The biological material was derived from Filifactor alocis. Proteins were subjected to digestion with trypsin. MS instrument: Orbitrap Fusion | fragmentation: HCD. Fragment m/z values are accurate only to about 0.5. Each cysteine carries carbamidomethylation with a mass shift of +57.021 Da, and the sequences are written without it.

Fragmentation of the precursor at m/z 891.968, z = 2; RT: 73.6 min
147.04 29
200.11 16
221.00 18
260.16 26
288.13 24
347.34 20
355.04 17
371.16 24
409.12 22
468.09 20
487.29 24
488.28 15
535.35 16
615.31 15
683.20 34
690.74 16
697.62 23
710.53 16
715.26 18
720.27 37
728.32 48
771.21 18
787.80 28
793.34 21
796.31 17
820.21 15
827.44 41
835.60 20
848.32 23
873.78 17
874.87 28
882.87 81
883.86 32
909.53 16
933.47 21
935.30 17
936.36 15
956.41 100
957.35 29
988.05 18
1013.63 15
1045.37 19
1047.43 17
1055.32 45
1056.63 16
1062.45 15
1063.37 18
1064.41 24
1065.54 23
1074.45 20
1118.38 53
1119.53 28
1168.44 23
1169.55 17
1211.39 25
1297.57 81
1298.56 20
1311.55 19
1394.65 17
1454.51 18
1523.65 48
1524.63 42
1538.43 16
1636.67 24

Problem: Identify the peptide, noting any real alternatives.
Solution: KGTAQEIVYGAFEEIK - almost certain

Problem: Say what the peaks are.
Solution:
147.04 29 y_1
200.11 16 unknown
221.00 18 unknown
260.16 26 y_2
288.13 24 unknown
347.34 20 unknown
355.04 17 unknown
371.16 24 y_3-H2O
409.12 22 unknown
468.09 20 b_5-H2O
487.29 24 unknown
488.28 15 unknown
535.35 16 unknown
615.31 15 b_6
683.20 34 unknown
690.74 16 unknown
697.62 23 unknown
710.53 16 unknown
715.26 18 unknown
720.27 37 unknown
728.32 48 b_7
771.21 18 unknown
787.80 28 unknown
793.34 21 y_7
796.31 17 unknown
820.21 15 unknown
827.44 41 b_8
835.60 20 unknown
848.32 23 unknown
873.78 17 unknown
874.87 28 unknown
882.87 81 precursor-H2O++
883.86 32 unknown
909.53 16 unknown
933.47 21 unknown
935.30 17 unknown
936.36 15 unknown
956.41 100 y_8
957.35 29 y_8 iso1
988.05 18 unknown
1013.63 15 unknown
1045.37 19 unknown
1047.43 17 b_10
1055.32 45 y_9
1056.63 16 unknown
1062.45 15 unknown
1063.37 18 unknown
1064.41 24 unknown
1065.54 23 unknown
1074.45 20 unknown
1118.38 53 b_11
1119.53 28 b_11 iso1
1168.44 23 y_10
1169.55 17 y_10 iso1
1211.39 25 unknown
1297.57 81 y_11
1298.56 20 y_11 iso1
1311.55 19 unknown
1394.65 17 b_13
1454.51 18 unknown
1523.65 48 b_14
1524.63 42 b_14 iso1
1538.43 16 unknown
1636.67 24 b_15